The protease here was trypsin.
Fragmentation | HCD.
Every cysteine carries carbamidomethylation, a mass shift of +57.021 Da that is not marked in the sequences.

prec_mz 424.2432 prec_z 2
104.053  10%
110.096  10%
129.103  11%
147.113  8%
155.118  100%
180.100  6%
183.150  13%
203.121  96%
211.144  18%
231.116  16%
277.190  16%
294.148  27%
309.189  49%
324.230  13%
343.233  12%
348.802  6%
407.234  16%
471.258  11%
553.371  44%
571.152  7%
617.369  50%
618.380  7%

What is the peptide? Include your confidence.
VMPLLM(ox)K [good, 95%]

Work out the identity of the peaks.
M immonium 104.053, y1-H2O 129.103, y1 147.113, int. PL-CO 183.150, a2 203.121, int. PL 211.144, b2 231.116, y5-CH4SO++ 277.190, y2 294.148, y5++ 309.189, int. PLL 324.230, y3-CH4SO 343.233, y3 407.234, y5-CH4SO 553.371, y5 617.369

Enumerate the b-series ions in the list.
b2.